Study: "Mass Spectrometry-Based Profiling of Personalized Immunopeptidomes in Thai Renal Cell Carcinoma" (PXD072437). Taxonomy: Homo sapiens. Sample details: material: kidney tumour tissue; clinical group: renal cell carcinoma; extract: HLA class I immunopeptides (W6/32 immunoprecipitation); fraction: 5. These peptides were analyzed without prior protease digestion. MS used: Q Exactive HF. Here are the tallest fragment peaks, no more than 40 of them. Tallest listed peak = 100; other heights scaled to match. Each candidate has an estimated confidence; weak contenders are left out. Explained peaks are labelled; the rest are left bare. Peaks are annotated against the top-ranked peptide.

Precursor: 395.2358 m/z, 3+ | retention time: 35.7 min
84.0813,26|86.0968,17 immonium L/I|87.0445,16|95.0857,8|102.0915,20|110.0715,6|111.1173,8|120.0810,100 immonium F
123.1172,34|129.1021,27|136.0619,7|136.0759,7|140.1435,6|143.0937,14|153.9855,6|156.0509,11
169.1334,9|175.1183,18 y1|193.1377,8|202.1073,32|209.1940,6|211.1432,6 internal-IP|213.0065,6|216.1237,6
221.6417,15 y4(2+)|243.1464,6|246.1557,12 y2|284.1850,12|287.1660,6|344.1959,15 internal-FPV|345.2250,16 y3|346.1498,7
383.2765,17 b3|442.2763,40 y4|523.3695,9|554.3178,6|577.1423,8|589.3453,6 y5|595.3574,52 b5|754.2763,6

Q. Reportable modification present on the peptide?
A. None.

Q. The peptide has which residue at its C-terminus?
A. R = arginine.

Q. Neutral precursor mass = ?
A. Subtract 1.00728 from the m/z and multiply the result by 3: 1182.686 Da.

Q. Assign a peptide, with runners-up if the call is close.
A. RLIPDFPVAR
Est. probability: 0.99
Also possible: none in contention